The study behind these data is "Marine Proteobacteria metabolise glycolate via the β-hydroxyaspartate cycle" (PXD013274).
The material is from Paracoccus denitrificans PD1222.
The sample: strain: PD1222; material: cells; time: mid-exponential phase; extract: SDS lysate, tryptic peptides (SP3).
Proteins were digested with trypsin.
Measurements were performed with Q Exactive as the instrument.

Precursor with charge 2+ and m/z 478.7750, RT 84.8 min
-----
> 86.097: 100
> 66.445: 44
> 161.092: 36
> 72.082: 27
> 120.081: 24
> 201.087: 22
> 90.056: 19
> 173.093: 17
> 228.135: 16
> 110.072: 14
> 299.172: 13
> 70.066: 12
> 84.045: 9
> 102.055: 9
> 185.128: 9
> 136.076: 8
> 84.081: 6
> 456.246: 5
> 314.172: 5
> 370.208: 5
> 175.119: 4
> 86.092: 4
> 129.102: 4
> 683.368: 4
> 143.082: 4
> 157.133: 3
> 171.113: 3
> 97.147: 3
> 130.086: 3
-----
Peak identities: 90.056 y1; 161.092 y2; 201.087 b2; 314.172 b3; 456.246 b5; 683.368 b8; 143.082 y2-H2O; 173.093 a2; 157.133 LA-CO internal; 171.113 LG internal; 185.128 LA internal; 228.135 LGG internal; 299.172 ALGG internal; 84.045 Imm-E-H2O; 86.097 Imm-L/I; 102.055 Imm-E
Shortlist:
1. AELAALGGLAA	99%
Modifications: none; Calculated monoisotopic mass: 955.5338 Da; Precursor error: +1.7 ppm; Share of listed intensity explained: 64%; Backbone bonds with an ion: 6 of 10; Protein: beta-N-acetylhexosaminidase (Pden_1868, A1B371)